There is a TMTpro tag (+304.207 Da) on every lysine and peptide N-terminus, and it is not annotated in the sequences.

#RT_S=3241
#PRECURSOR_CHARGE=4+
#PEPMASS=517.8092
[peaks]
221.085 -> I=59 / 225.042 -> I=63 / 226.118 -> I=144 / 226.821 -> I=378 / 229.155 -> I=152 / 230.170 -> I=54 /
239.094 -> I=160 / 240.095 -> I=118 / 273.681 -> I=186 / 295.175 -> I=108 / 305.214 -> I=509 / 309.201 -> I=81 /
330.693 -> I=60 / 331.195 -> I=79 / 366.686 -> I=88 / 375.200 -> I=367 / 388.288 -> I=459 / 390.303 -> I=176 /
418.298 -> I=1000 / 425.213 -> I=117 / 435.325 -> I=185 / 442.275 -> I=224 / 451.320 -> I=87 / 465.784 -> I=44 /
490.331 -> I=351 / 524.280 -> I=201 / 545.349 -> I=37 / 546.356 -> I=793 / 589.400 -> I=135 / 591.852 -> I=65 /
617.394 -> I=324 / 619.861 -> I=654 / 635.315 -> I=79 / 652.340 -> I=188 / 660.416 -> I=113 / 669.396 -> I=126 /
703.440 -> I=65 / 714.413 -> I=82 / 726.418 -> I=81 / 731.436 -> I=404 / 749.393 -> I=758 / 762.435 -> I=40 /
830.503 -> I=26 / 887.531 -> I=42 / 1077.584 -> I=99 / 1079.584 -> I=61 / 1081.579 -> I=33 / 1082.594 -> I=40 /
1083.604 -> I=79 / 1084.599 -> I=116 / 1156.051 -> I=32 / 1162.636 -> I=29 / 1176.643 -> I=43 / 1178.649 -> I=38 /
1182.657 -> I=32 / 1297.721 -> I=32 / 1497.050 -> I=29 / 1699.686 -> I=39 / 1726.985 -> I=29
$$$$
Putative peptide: IQANVGKPQVSYR (0.99)
Mods: only the fixed ones
Chemical formula: C80[13C]14H156N22[15N]4O25
Precursor mass error: -0.4 ppm
Explained intensity: 67%
Bond coverage: 10 of 12
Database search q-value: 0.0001
Source protein: Elongation factor G 1 (fusA1, Q6MJ13)
Protein positions: 477-489
Taxon: Bdellovibrio bacteriovorus
Observed mass: 2067.208 Da
Ions assigned: 226.118 internal PQ, 305.214 intact tag, 366.686 y6-NH3++, 375.200 y6++, 390.303 a1, 418.298 b1, 425.213 y3, 490.331 internal GK, 524.280 y4, 546.356 b2, 589.400 a3, 617.394 b3, 619.861 y8++, 635.315 y5-NH3, 652.340 y5, 660.416 b7++, 669.396 y9++, 703.440 a4, 714.413 b4-NH3, 726.418 y10++, 731.436 b4, 749.393 y6, 830.503 b5, 887.531 b6

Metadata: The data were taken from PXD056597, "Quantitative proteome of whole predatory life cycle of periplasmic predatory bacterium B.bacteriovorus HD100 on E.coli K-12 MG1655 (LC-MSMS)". Source organism: Bdellovibrio bacteriovorus HD100. Conditions of this sample: strain: HD100 and K-12 MG1655; material: cell pellet; genotype: wild type; medium: Ca/HEPES buffer. For digestion, trypsin was used. The experiment used Orbitrap Fusion Lumos as its mass spectrometer.